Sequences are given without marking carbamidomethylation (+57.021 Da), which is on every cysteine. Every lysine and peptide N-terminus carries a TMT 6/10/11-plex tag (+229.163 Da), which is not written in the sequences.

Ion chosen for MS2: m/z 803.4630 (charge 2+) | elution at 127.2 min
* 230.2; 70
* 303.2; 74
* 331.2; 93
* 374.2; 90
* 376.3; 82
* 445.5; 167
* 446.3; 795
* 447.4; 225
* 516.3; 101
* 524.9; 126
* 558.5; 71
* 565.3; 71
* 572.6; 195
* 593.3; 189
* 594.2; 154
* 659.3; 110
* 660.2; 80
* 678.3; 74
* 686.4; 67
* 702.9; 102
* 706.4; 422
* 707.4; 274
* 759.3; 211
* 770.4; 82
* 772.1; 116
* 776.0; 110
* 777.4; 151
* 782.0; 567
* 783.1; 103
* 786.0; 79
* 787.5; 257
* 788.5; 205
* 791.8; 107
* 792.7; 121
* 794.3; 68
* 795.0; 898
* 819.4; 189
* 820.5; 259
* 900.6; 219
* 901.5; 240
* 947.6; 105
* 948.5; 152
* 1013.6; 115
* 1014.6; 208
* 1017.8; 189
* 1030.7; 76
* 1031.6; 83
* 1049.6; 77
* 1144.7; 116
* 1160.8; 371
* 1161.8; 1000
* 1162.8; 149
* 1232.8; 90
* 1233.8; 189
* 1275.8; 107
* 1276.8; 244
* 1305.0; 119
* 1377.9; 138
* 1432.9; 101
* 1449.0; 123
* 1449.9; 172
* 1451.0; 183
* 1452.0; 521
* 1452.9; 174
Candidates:
1. TDFLIQTLAAQR: 99%
Chemical formula: C69[13C]4H121N18[15N]O21 | Precursor error: +1.6 ppm | Intensity explained: 42% | Bonds covered: 9 of 11 | Order not shown by the fragments: A10-R12
Annotated peaks: 1161.8 = b8 | 446.3 = b2 | 706.4 = b4 | 1160.8 = y10 | 787.5 = y7 | 447.4 = b2 M+1 | 900.6 = y8 | 593.3 = b3 | 819.4 = b5 | 445.5 = y4 | 1162.8 = b8 M+1 | 1144.7 = b8-NH3 | 1013.6 = y9 | 659.3 = y6 | 1275.8 = y11 | 947.6 = b6 | 331.2 = b1 | 1232.8 = b9 | 374.2 = y3 | 1031.6 = b7-NH3 | 770.4 = y7-NH3 | 1030.7 = b7-H2O | 678.3 = a4 | 565.3 = a3 | 558.5 = y5

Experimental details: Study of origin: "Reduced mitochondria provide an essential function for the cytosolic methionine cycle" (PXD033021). Source organism: Paratrimastix pyriformis. Sample details: material: cells; tmt channels: differential centrifugation subcellular fractions (LOPIT). The digest was prepared with trypsin. Instrument used: Orbitrap Fusion. Fragmentation used: CID. Fragment m/z values are accurate only to about 0.5.